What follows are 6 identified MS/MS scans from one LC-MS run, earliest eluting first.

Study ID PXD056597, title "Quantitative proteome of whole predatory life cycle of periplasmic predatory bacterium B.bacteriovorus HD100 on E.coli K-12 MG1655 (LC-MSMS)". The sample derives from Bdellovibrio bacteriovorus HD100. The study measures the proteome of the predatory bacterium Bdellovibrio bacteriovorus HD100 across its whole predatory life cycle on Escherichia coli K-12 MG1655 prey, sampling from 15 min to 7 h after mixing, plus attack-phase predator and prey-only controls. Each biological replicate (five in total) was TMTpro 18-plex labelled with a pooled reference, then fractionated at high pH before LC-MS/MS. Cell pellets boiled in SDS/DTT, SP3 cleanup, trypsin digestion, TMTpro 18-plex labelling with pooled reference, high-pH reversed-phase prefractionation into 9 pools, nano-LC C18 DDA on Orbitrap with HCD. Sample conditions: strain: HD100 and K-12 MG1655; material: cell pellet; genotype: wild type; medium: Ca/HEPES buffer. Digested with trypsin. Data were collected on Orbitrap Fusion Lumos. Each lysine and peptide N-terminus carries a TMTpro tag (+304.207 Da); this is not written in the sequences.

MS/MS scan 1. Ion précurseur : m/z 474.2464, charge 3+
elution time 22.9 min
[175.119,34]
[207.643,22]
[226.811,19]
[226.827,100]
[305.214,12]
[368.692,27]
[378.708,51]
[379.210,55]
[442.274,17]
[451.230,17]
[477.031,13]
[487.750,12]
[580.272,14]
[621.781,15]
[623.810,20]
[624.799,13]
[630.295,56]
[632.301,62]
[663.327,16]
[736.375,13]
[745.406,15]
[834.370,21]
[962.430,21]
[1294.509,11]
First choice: HQDREFER, 0.99
Peaks accounted for: 175.12 = y1, 305.21 = tag ion, 368.69 = y5++, 442.27 = b1, 451.23 = y3, 580.27 = y4, 623.81 = b7++, 736.38 = y5, 834.37 = y6-NH3, 962.43 = y7-NH3

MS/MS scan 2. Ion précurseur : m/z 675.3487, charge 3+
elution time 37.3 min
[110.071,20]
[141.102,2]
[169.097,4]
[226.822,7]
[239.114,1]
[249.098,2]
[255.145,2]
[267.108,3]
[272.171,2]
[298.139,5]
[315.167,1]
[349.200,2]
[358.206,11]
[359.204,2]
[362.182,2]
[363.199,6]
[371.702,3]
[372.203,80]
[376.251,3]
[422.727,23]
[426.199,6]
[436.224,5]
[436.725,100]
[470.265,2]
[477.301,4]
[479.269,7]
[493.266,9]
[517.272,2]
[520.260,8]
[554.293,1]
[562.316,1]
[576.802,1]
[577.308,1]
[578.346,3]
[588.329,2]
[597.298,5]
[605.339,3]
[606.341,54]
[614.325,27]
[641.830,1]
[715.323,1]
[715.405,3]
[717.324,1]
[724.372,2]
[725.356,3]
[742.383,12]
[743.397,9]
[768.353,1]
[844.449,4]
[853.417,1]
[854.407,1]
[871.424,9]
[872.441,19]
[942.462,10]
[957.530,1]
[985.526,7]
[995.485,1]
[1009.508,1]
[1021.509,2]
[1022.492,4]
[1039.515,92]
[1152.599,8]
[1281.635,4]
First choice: ATEHEIPAEQPGTSPR, 0.99
Peaks accounted for: 110.07 = Imm-H, 141.10 = int(PA-CO), 169.10 = int(PA), 239.11 = int(EH-CO), 249.10 = int(EH-H2O), 255.15 = y2-NH3, 267.11 = int(EH), 272.17 = y2, 298.14 = int(PAE), 359.20 = y3, 363.20 = b4-H2O++, 372.20 = b4++, 376.25 = b1, 426.20 = int(PAEQ), 436.73 = b5++, 477.30 = b2, 493.27 = b6++, 517.27 = y5, 520.26 = y10++, 576.80 = y11++, 577.31 = b8++, 578.35 = a3, 588.33 = b3-H2O, 597.30 = y6-NH3, 606.34 = b3, 614.33 = y6, 641.83 = b9++, 715.41 = a4, 724.37 = y7-H2O, 725.36 = y7-NH3, 742.38 = y7, 743.40 = b4, 844.45 = a5, 853.42 = y8-H2O, 854.41 = y8-NH3, 871.42 = y8, 872.44 = b5, 942.46 = y9, 957.53 = a6, 985.53 = b6, 1021.51 = y10-H2O, 1022.49 = y10-NH3, 1039.52 = y10, 1152.60 = y11, 1281.64 = y12

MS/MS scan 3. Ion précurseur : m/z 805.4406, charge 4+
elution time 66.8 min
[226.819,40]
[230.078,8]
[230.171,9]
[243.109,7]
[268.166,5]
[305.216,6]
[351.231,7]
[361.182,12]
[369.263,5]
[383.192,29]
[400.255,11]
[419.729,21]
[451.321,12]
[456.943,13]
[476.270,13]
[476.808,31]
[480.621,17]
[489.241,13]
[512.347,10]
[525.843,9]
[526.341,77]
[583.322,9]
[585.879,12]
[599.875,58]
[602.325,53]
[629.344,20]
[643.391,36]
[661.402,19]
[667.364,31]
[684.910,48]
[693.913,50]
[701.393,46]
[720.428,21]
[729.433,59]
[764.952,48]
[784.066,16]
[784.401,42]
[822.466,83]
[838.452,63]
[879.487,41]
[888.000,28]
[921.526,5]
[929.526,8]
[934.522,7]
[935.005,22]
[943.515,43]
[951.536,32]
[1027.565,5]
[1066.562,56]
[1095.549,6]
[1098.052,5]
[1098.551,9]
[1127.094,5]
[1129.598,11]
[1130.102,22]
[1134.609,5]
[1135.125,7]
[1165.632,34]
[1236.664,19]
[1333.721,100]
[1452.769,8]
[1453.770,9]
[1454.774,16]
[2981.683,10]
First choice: KSQVFSTAADNQPAVDIHVLQGER, 0.99
Peaks accounted for: 230.08 = int(DN), 243.11 = int(NQ), 268.17 = int(PAV), 305.22 = tag ion, 361.18 = y3, 369.26 = b1++, 383.19 = int(PAVD), 419.73 = y7++, 476.27 = y8++, 476.81 = b3++, 489.24 = y4, 526.34 = b4++, 583.32 = y10++, 599.88 = b5++, 602.33 = y5, 643.39 = b6++, 667.36 = y12++, 684.91 = b7-H2O++, 693.91 = b7++, 701.39 = y6, 720.43 = b8-H2O++, 729.43 = b8++, 764.95 = b9++, 822.47 = b10++, 838.45 = y7, 879.49 = b11++, 935.01 = b12-NH3++, 943.52 = b12++, 951.54 = y8, 1027.57 = b14++, 1066.56 = y9, 1134.61 = b16++, 1165.63 = y10, 1236.66 = y11, 1333.72 = y12

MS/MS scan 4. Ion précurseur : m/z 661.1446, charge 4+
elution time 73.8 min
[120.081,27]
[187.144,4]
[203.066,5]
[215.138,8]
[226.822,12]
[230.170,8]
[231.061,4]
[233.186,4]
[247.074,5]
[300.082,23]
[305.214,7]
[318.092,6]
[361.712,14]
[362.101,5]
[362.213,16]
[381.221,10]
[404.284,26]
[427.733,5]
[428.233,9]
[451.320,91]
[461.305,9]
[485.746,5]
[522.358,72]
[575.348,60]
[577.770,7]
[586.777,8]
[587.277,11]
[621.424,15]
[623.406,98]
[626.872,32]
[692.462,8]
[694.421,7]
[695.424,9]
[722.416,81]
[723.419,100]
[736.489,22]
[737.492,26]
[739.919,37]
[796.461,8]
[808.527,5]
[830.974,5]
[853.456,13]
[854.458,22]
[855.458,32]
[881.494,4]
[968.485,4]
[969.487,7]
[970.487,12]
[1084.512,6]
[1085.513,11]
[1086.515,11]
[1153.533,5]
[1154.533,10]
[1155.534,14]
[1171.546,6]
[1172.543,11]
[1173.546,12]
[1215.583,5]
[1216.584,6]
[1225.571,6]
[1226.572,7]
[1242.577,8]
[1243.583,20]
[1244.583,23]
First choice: KALDSEPELSTAVAGLK, 0.90
Peaks accounted for: 305.21 = tag ion, 451.32 = y1, 621.42 = y3, 626.87 = b6++, 692.46 = y4, 739.92 = b8++, 796.46 = b9++, 830.97 = b10-H2O++, 881.49 = b11-H2O++
Probably mixed in: VGNFMDDSAITAK, charge 3, m/z 659.69; its peaks: 461.31 = b2, 522.36 = y2, 575.35 = b3, 623.41 = y3, 722.42 = b4, 736.49 = y4, 853.46 = b5, 968.49 = b6

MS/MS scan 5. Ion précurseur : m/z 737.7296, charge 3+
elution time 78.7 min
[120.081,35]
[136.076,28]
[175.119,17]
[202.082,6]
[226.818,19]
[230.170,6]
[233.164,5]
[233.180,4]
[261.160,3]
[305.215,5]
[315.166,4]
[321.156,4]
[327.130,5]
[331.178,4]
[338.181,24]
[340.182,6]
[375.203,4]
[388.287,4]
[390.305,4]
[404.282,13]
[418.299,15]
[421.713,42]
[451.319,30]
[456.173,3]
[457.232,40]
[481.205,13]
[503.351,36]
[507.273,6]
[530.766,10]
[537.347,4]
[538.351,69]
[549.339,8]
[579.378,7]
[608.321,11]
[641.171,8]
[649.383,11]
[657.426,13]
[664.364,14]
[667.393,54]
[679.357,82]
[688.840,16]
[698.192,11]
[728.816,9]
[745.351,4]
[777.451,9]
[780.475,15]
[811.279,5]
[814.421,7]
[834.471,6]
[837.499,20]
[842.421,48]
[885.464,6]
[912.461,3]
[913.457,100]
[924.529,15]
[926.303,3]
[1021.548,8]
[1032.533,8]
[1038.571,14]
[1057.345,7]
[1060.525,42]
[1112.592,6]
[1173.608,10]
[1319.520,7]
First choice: SDTAYAFLNSGLESK, 0.99
Peaks accounted for: 120.08 = Imm-F, 136.08 = Imm-Y, 202.08 = int(NS), 233.16 = int(FL-CO), 261.16 = int(FL), 305.22 = tag ion, 315.17 = int(LNS), 375.20 = int(FLN), 451.32 = y1, 507.27 = b2, 538.35 = y2, 608.32 = b3, 649.38 = y3-H2O, 667.39 = y3, 679.36 = b4, 780.48 = y4, 814.42 = a5, 837.50 = y5, 842.42 = b5, 885.46 = a6, 913.46 = b6, 924.53 = y6, 1021.55 = y7-NH3, 1032.53 = a7, 1038.57 = y7, 1060.53 = b7, 1173.61 = b8

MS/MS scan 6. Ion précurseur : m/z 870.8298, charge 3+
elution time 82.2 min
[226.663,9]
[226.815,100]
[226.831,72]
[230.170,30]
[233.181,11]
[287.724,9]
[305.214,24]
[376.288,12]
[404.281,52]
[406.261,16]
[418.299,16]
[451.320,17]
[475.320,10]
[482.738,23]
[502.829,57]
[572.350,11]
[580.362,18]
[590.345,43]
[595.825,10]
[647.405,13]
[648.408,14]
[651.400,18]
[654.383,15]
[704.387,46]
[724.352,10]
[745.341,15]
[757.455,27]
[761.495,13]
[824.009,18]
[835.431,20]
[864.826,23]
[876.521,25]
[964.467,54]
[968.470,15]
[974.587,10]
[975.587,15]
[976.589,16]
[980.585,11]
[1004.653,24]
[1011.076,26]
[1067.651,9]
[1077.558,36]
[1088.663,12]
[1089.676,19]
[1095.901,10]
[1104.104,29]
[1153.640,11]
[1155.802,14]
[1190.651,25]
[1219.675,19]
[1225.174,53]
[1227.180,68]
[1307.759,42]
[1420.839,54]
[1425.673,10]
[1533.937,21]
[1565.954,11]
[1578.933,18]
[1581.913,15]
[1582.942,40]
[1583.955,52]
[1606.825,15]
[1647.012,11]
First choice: VADNMELILSTDKGQVIR, 0.99
Peaks accounted for: 305.21 = tag ion, 376.29 = a1, 404.28 = b1, 475.32 = b2, 502.83 = y6++, 572.35 = y5, 590.35 = b3, 654.38 = y9++, 704.39 = b4, 824.01 = y12++, 835.43 = b5, 864.83 = precursor-H2O+++, 964.47 = b6, 1004.65 = y6, 1011.08 = y15++, 1077.56 = b7, 1104.10 = y17++, 1153.64 = b16-NH3++, 1190.65 = b8, 1307.76 = y9, 1420.84 = y10, 1533.94 = y11, 1606.83 = b12, 1647.01 = y12